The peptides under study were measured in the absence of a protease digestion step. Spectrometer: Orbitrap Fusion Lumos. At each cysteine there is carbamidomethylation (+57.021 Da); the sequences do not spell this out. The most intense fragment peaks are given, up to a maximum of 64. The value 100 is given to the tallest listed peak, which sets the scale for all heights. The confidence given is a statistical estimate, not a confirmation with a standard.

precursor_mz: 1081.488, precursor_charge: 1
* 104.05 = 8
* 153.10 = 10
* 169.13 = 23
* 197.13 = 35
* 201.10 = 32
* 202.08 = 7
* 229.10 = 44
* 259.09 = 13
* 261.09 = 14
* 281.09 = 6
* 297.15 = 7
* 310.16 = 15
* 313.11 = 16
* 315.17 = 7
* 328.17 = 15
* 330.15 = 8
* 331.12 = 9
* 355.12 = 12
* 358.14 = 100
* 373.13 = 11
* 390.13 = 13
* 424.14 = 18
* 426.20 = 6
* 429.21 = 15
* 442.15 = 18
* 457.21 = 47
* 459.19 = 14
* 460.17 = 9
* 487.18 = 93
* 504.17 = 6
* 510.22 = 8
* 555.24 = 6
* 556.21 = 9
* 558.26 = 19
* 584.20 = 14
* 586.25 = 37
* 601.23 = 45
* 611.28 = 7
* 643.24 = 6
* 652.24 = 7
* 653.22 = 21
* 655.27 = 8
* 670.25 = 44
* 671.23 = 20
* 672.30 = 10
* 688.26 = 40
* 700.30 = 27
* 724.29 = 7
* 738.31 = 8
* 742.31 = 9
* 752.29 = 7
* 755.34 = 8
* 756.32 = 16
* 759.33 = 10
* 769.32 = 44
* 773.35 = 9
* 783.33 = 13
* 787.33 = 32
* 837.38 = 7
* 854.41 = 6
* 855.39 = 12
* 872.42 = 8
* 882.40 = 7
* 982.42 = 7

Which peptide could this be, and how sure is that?
VPMEENSIY, probability 0.99

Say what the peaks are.
internal-PME (358.14), internal-PMEE (487.18), b4 (457.21), internal-PMEEN (601.23), b7-H2O (769.32), internal-PMEENS (688.26), b5 (586.25), b2 (197.13), b7 (787.33), b6 (700.30), a2 (169.13), a5 (558.26), internal-ENS-H2O (313.11), a4 (429.21), b3 (328.17), internal-MEE (390.13), internal-EEN-H2O (355.12), internal-EEN (373.13), a7 (759.33), a6 (672.30), internal-EENS (460.17), internal-ENS (331.12), Imm-M (104.05), internal-NSI-H2O (297.15), y8 (982.42), b8-H2O (882.40), internal-NSI (315.17), internal-MEEN (504.17)